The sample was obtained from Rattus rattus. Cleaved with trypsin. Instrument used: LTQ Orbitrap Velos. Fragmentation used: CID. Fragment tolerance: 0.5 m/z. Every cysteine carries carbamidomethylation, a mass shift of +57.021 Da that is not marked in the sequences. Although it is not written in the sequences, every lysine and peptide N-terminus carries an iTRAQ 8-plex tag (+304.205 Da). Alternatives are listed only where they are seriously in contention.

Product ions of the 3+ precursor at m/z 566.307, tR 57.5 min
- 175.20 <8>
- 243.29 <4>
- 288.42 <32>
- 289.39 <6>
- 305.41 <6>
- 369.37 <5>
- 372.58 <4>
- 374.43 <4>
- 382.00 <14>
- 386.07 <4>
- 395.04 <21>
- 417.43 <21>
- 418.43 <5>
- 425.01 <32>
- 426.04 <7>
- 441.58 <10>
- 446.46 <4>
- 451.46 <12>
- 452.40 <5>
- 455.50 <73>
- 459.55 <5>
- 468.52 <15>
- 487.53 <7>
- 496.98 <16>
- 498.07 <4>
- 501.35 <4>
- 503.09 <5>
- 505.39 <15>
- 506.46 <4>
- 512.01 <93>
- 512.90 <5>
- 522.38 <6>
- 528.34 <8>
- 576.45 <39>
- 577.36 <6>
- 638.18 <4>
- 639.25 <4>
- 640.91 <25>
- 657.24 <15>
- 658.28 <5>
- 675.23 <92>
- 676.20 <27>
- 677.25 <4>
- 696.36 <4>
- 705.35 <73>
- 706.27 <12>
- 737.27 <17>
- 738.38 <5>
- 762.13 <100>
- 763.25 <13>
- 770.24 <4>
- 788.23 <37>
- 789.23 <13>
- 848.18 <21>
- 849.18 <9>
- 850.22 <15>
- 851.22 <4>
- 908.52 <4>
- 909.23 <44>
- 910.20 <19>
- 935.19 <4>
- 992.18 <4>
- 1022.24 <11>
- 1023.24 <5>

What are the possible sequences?
- SLAEGFLEEELR: 0.99

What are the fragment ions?
175.20 (y1+) | 288.42 (y2+) | 395.04 (y6++) | 417.43 (y3+) | 418.43 (y3+ M+1) | 455.50 (b6++) | 468.52 (y7++) | 496.98 (y8++) | 505.39 (b2+) | 506.46 (b2+ M+1) | 512.01 (b7++) | 576.45 (b8++ or b3+) | 640.91 (b9++) | 657.24 (y5-H2O+) | 675.23 (y5+) | 676.20 (y5+ M+1) | 705.35 (b4+ or b10++) | 762.13 (b11++) | 788.23 (y6+) | 789.23 (y6+ M+1) | 909.23 (b6+) | 910.20 (b6+ M+1)

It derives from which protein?
Single-strand selective monofunctional uracil-DNA glycosylase (Smug1, Q811Q1, Rattus norvegicus), residues 26 to 37.

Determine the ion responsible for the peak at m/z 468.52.
m/z 468.52: y7++, the last 7 residues (FLEEELR), charge 2+.

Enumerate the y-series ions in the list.
y1, y2, y3, y5, y6, y7 and y8.